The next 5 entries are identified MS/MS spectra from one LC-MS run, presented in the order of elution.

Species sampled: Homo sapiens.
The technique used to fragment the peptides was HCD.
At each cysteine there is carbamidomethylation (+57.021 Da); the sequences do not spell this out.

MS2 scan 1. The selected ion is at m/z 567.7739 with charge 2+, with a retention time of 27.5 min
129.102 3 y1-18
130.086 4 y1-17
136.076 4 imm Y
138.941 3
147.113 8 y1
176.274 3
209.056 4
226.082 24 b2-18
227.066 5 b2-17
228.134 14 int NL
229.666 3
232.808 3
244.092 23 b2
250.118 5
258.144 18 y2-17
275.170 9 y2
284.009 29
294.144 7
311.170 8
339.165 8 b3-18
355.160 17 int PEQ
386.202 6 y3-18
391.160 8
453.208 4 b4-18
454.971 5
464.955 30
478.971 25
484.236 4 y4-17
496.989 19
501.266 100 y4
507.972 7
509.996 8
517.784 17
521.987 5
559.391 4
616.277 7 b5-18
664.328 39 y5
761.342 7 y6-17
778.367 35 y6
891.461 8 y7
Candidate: ENLNYPEQK, 0.99
From protein: Vacuolar protein sorting-associated protein 29 (VPS29, Q9UBQ0); Protein positions: 65-73

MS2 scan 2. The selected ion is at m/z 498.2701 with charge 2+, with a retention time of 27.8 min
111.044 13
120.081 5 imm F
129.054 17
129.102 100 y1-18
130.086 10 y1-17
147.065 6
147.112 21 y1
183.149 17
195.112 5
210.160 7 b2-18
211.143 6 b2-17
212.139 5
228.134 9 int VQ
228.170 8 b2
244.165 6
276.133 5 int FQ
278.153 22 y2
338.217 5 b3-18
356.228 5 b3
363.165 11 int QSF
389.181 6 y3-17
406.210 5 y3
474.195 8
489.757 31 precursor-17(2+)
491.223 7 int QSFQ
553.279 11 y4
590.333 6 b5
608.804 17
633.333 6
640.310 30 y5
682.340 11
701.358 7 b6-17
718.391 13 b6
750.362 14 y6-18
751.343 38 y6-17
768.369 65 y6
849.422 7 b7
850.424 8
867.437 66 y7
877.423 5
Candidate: KVQSFQMK, 0.99
From protein: Vacuolar protein sorting-associated protein 35 (VPS35, Q96QK1); Protein positions: 24-31

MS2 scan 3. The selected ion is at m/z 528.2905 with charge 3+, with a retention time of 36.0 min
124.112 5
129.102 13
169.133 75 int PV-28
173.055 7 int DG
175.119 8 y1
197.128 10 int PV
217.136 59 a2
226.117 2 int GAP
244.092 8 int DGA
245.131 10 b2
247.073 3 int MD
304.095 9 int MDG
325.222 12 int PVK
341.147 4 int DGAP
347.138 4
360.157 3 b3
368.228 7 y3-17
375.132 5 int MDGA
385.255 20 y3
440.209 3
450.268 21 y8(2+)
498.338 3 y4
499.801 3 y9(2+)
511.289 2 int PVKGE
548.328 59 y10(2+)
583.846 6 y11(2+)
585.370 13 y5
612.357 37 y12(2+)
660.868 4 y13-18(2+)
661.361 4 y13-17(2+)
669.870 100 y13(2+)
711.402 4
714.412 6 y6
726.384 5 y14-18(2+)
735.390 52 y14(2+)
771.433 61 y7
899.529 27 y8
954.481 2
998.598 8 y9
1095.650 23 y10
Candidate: IMDGAPVKGESIPIR, 0.99
From protein: Vacuolar protein sorting-associated protein 26A (VPS26A, O75436); Protein positions: 235-249

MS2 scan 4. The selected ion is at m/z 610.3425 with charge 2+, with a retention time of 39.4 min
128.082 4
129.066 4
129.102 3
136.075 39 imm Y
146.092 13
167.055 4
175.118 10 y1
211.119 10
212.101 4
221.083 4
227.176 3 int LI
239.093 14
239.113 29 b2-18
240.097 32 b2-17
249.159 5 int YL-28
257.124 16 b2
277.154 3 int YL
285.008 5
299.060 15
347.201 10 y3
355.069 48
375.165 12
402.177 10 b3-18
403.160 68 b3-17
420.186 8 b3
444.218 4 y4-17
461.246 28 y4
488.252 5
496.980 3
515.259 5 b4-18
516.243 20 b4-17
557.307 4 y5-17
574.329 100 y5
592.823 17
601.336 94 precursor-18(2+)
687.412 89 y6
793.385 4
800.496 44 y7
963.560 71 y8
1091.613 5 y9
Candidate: QQYLILNTAR, 0.99
From protein: Vacuolar protein sorting-associated protein 35 (VPS35, Q96QK1); Protein positions: 505-514

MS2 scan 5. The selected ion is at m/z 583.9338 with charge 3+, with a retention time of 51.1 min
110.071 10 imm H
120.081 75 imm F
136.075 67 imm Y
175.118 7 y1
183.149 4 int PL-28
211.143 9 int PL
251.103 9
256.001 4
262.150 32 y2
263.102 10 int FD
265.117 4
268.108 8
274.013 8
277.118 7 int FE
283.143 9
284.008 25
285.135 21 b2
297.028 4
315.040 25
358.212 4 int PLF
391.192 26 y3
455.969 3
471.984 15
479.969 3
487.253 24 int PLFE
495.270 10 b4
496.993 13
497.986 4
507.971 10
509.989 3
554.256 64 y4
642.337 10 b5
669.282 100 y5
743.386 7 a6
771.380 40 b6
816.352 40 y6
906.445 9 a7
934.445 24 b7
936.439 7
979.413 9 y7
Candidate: FHPLFEYFDYESR, 0.99
From protein: Vacuolar protein sorting-associated protein 35 (VPS35, Q96QK1); Protein positions: 421-433